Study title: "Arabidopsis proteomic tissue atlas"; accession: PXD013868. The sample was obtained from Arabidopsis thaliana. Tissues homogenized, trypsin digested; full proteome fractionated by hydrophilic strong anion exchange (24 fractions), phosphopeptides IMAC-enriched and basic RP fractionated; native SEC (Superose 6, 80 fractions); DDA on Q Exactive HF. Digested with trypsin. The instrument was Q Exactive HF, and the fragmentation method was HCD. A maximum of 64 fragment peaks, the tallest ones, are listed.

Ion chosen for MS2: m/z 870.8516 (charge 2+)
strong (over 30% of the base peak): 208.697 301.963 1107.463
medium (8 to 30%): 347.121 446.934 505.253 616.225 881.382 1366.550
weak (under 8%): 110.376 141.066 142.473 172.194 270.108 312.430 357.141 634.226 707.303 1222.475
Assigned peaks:
505.253,y(4)
707.303,y(6)
881.382,y(8)
1107.463,y(10)
1222.475,y(11)
1366.550,y(13)
634.226,b(7)
141.066,b(2)-H2O
270.108,b(3)-H2O
357.141,b(4)-H2O
616.225,b(7)-H2O
Proposed peptide: GTESGSDPESSSN(deam)GWSR
Chance of being right: 85%
Could also be: another sequence or form, probability 15%
PTMs: deamidation on N13; Formula: C68H101N21O33; Error: +0.9 ppm; Intensity explained: 42%; Order not fixed by the main ion series: G1-S4, G5-S6, P8-E9, S12-N13, G14-R17